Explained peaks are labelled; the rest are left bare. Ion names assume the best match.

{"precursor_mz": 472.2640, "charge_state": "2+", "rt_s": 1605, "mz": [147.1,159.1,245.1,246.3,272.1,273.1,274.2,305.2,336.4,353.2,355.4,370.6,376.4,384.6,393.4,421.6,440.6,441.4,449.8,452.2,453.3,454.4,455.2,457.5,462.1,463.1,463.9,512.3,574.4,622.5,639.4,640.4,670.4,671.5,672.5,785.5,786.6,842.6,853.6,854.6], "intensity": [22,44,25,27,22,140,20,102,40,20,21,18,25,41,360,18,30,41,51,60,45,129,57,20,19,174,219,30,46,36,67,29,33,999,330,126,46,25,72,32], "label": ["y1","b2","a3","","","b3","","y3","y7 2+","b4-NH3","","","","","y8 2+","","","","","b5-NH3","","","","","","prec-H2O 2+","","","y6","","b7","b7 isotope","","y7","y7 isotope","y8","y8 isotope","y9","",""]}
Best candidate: TGNPVGIGTK [secure, 99%]
Monoisotopic mass: 942.5134 Da
Precursor mass error: +0.0 ppm
Explained intensity: 73%
Backbone bonds with an ion: 6 of 9
Precursor neutral mass: 942.513 Da
Order not shown by the fragments: V5-I7, G8-T9

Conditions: Sample from Clostridioides difficile 050-P50-2011. The study examines how Clostridioides difficile adapts to iron limitation and what role the ferric uptake regulator Fur plays, using transcriptomics, proteomics and metabolomics. Wild type and a fur mutant were grown in minimal medium with low (0.2 µM) or high (15 µM) iron and harvested in exponential phase. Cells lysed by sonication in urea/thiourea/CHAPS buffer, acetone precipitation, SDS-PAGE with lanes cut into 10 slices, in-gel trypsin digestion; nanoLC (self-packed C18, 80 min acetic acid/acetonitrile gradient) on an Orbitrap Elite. The sample: material: cells (cytoplasmic proteome); genotype: wild type; treatment: high iron; dose: 15 µM iron; time: exponential growth phase; medium: Clostridium difficile minimal medium (CDMM). Protease used: trypsin. These are CID spectra acquired on LTQ Orbitrap Elite. Fragment m/z values are accurate only to about 0.5.